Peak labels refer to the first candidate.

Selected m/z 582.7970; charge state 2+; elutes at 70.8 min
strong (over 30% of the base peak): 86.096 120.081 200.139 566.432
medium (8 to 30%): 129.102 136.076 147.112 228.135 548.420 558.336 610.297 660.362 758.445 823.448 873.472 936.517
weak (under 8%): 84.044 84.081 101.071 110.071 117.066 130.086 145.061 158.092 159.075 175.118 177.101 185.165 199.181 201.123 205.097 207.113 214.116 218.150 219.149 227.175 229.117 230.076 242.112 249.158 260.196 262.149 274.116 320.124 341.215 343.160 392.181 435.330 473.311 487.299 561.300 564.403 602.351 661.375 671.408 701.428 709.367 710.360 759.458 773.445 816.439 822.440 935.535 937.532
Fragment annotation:
- 147.112: y1
- 260.196: y2
- 473.311: y4
- 602.351: y5
- 701.428: y6
- 816.439: y7
- 873.472: y8
- 145.061: b2
- 129.102: y1-H2O
- 130.086: y1-NH3
- 274.116: b3-H2O
- 117.066: a2
- 320.124: int FGD
- 343.160: int VEN
- 84.044: E-H2O immonium
- 84.081: K-NH3 immonium
- 86.096: L/I immonium
- 120.081: F immonium
Best match: GSFGDVENVLK
Probability correct: 99%
Mods: none
Theoretical neutral mass: 1163.5823 Da
Explained intensity: 33%
Bond coverage: 8 of 10
From protein: Mitochondrial-processing peptidase subunit alpha (MAS2, P11914)
Observed mass: 1163.579 Da

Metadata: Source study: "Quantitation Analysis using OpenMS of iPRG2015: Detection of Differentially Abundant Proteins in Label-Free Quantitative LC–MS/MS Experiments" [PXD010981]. The sample is from Saccharomyces cerevisiae. Sample conditions: strain: S288c (ATCC 204508); material: tryptic digest of whole cells with spiked-in protein digests; spike-in mixture: sample 1. The peptides come from proteins digested with trypsin. MS2 spectra: HCD, acquired on Q Exactive.